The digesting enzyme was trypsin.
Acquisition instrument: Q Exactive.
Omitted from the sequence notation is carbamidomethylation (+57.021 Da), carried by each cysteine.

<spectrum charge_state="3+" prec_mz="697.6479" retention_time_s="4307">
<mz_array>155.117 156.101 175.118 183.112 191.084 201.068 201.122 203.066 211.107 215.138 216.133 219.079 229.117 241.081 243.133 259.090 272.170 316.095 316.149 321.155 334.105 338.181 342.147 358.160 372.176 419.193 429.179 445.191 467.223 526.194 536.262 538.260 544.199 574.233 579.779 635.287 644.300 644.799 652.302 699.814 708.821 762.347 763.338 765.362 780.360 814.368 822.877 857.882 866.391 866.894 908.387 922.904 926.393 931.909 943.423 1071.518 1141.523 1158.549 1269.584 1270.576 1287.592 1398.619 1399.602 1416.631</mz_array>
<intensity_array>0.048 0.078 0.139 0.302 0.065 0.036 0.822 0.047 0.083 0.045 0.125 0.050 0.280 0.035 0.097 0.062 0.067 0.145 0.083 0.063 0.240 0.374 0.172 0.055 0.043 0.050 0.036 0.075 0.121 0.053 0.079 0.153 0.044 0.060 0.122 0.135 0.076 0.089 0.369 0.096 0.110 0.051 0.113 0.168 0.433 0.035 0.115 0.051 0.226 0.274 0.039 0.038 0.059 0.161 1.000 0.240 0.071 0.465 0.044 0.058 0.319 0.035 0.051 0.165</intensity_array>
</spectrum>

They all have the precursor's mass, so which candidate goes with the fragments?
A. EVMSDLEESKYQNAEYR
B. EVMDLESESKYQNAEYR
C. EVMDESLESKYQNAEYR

A, which is EVMSDLEESKYQNAEYR.

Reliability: 99%
Peaks accounted for: 943.423 [y7], 201.122 [a2], 1158.549 [y9], 780.360 [y6], 338.181 [y2], 652.302 [y5], 1287.592 [y10], 229.117 [b2], 866.894 [y14^2 M+1], 334.105 [int(MSD)], 1071.518 [y8], 866.391 [y14^2], 342.147 [b3-H2O], 765.362 [y12^2], 1416.631 [y11], 931.909 [y15^2], 538.260 [y4], 316.095 [int(MSD-H2O)], 175.118 [y1], 216.133 [int(SK)], 579.779 [y9^2], 467.223 [y3], 822.877 [y13^2], 763.338 [y6-NH3], 708.821 [y11^2], 243.133 [int(LE)], 699.814 [y11-H2O^2], 644.799 [y10^2 M+1], 316.149 [int(SDL)], 211.107 [b2-H2O], 536.262 [y8^2], 644.300 [y10^2], 445.191 [int(SDLE)], 1141.523 [y9-NH3], 191.084 [int(MS-CO)], 321.155 [y2-NH3], 259.090 [int(EE)], 926.393 [y7-NH3], 1270.576 [y10-NH3], 358.160 [int(DLE)], 1399.602 [y11-NH3], 762.347 [y6-H2O], 857.882 [y14-NH3^2], 219.079 [int(MS)], 203.066 [int(SD)], 215.138 [int(LE-CO)], 1269.584 [y10-H2O], 372.176 [int(LEE)], 922.904 [y15-H2O^2], 429.179 [b4-H2O], 201.068 [int(MS-H2O)], 241.081 [int(EE-H2O)], 1398.619 [y11-H2O], 814.368 [y13-NH3^2]